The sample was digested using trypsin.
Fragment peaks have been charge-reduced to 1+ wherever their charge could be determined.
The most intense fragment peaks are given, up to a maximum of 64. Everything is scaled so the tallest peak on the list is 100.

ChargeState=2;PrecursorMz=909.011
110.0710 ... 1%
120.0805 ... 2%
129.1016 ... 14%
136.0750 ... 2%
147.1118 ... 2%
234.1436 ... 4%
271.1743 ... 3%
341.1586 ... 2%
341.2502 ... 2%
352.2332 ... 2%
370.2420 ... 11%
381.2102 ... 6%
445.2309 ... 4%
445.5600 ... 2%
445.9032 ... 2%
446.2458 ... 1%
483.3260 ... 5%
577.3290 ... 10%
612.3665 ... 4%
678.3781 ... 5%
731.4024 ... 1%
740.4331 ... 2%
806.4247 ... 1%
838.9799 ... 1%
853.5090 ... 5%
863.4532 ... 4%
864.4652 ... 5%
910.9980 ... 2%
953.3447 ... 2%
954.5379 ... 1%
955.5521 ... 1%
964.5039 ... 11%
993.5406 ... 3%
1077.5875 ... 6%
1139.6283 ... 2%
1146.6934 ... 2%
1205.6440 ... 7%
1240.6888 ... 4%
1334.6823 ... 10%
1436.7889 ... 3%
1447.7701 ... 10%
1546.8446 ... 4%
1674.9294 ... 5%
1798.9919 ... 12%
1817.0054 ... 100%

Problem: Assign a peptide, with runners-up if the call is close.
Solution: AAKVLEQLTGQTPVFSK
Conf.: confident

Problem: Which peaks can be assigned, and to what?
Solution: 147.1118 = y1, 234.1436 = y2, 381.2102 = y3, 577.3290 = y5, 678.3781 = y6, 863.4532 = y8, 964.5039 = y9, 1077.5875 = y10, 1205.6440 = y11, 1334.6823 = y12, 1447.7701 = y13, 1546.8446 = y14, 1674.9294 = y15, 271.1743 = b3, 370.2420 = b4, 483.3260 = b5, 612.3665 = b6, 853.5090 = b8, 1139.6283 = b11, 1240.6888 = b12, 1436.7889 = b14, 129.1016 = y1-H2O, 352.2332 = b4-H2O, 1817.0054 = p, 341.2502 = internal KVL, 120.0805 = imm. F

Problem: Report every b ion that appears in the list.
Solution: b3, b4, b5, b6, b8, b11, b12 and b14.